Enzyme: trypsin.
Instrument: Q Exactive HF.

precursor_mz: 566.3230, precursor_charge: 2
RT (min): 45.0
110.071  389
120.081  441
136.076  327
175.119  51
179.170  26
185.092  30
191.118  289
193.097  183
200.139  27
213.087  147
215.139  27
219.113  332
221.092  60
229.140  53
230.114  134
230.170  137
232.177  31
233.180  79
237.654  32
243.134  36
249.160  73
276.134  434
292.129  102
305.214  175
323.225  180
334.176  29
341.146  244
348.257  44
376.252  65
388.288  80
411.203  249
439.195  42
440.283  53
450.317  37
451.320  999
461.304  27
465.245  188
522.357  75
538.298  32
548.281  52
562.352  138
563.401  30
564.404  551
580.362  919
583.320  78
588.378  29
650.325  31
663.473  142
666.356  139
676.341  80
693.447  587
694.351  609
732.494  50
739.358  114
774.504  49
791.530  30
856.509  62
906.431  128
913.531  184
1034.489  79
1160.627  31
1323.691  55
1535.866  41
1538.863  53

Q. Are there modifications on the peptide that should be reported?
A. The answer is yes: a TMTpro tag on K7.

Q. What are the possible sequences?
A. FAGYIEK(+304.21) [high, 98%]

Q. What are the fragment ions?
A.
451.320: y1
580.362: y2
693.447: y3
856.509: y4
913.531: y5
219.113: b2
276.134: b3
439.195: b4
562.352: y2-H2O
191.118: a2
411.203: a4
193.097: GY-CO internal
215.139: IE-CO internal
221.092: GY internal
243.134: IE internal
292.129: AGY internal
334.176: GYI internal
120.081: F immonium
136.076: Y immonium
305.214: tag ion

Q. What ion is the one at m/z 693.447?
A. The ion y3 gives the peak at m/z 693.447; it corresponds to the last 3 residues (IEK), charge 1+.

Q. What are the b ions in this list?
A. b2, b3 and b4.

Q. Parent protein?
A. Neurofilament medium polypeptide (Nefm, P12839), residues 111 to 117.

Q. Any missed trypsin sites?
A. None.